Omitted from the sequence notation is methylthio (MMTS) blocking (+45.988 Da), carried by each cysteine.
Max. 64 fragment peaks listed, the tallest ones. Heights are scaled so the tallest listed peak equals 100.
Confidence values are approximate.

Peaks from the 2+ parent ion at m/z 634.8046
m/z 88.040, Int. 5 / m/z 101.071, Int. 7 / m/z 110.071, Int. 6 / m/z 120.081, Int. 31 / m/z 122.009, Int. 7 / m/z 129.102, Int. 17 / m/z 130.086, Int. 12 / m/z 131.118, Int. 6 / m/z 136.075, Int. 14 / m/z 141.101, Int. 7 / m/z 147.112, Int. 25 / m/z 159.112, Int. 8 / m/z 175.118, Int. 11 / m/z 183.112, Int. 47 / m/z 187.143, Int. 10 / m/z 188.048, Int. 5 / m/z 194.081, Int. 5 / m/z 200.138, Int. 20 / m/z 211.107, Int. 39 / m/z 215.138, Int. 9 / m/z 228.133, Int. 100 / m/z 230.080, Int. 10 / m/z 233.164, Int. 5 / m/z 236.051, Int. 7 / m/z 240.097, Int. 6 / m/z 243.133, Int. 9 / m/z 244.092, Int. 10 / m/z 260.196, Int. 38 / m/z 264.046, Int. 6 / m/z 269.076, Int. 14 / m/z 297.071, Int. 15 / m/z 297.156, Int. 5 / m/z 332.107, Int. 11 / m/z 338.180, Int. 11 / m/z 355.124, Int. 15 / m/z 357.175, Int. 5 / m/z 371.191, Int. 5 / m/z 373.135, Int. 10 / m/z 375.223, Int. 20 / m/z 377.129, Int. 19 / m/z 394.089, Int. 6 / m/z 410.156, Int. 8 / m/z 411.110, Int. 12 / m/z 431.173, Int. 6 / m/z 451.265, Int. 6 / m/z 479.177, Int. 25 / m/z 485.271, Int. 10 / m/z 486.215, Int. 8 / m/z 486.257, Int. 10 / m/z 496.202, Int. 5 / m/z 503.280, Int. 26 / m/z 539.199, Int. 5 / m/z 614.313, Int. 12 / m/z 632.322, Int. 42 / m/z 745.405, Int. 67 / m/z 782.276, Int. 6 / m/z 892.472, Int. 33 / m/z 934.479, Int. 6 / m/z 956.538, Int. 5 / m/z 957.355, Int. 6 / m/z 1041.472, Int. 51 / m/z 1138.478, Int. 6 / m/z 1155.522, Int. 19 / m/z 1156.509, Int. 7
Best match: LNCFLEQDLK - firm
Elemental formula: C55H89N13O17S2; Calculated monoisotopic mass: 1267.5941 Da; Bond coverage: 9 of 9; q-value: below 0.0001; From protein: Kinesin-like protein KIF11 (KIF11, P52732); Location: 909-918; Precursor neutral mass: 1267.595 Da
Fragment assignments:
228.133,b2
745.405,y6
1041.472,y8
632.322,y5
211.107,b2-NH3
260.196,y2
892.472,y7
120.081,Imm-F
503.280,y4
147.112,y1
200.138,a2
375.223,y3
1155.522,y9
377.129,b3
129.102,y1-H2O
355.124,int EQD-H2O
297.071,int CF
269.076,int CF-CO
411.110,int NCF
130.086,y1-NH3
614.313,y5-H2O
373.135,int EQD
485.271,y4-H2O
486.257,y4-NH3
244.092,int QD
243.133,int LE
215.138,int LE-CO
486.215,int LEQD
410.156,int CFL
101.071,Imm-Q
236.051,int NC-CO
264.046,int NC
1138.478,y9-NH3
539.199,int CFLE
88.040,Imm-D
357.175,int QDL
371.191,int LEQ

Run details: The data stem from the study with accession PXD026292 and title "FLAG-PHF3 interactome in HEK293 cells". Sample origin: Homo sapiens. Sample conditions: strain: HEK293T; material: cells (anti-FLAG immunoprecipitate); time: 48 h after transfection; extract: glycine eluate, trypsin digest. The peptides result from digestion with trypsin. Spectra were recorded on Q Exactive using HCD fragmentation.